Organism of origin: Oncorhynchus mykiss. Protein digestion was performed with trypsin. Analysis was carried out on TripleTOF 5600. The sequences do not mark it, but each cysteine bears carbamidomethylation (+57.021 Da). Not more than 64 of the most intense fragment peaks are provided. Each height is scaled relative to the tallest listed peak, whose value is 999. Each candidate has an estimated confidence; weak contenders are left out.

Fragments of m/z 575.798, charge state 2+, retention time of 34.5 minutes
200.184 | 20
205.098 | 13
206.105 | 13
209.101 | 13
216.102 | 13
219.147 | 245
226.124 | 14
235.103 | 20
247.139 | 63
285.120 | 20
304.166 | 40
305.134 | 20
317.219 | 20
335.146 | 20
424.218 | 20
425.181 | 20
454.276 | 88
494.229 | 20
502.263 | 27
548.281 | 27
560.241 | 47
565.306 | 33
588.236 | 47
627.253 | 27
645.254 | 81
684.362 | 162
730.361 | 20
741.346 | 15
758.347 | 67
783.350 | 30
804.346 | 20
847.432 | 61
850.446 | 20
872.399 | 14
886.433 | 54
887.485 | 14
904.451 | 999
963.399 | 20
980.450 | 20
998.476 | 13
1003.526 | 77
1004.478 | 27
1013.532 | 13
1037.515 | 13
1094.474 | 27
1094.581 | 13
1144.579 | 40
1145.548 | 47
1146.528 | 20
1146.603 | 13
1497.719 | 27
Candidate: FVGYTEHGLK, 99%
Modified residues: none
Elemental formula: C54H79N13O15
Calculated monoisotopic mass: 1149.5819 Da
Matched intensity: 66%
Observed mass: 1149.581 Da
Ions assigned:
200.184 | 20 (?)
205.098 | 13 (?)
206.105 | 13 (?)
209.101 | 13 (?)
216.102 | 13 (?)
219.147 | 245 (a(2))
226.124 | 14 (?)
235.103 | 20 (?)
247.139 | 63 (?)
285.120 | 20 (?)
304.166 | 40 (b(3))
305.134 | 20 (?)
317.219 | 20 (y(3))
335.146 | 20 (?)
424.218 | 20 (y(7)(2+))
425.181 | 20 (?)
454.276 | 88 (y(4))
494.229 | 20 (?)
502.263 | 27 (y(9)(2+))
548.281 | 27 (?)
560.241 | 47 (?)
565.306 | 33 (y(5)-H2O)
588.236 | 47 (?)
627.253 | 27 (?)
645.254 | 81 (?)
684.362 | 162 (y(6))
730.361 | 20 (?)
741.346 | 15 (?)
758.347 | 67 (?)
783.350 | 30 (?)
804.346 | 20 (?)
847.432 | 61 (y(7))
850.446 | 20 (?)
872.399 | 14 (?)
886.433 | 54 (y(8)-H2O)
887.485 | 14 (?)
904.451 | 999 (y(8))
963.399 | 20 (?)
980.450 | 20 (?)
998.476 | 13 (?)
1003.526 | 77 (y(9))
1004.478 | 27 (b(9))
1013.532 | 13 (?)
1037.515 | 13 (?)
1094.474 | 27 (?)
1094.581 | 13 (?)
1144.579 | 40 (?)
1145.548 | 47 (?)
1146.528 | 20 (?)
1146.603 | 13 (?)
1497.719 | 27 (?)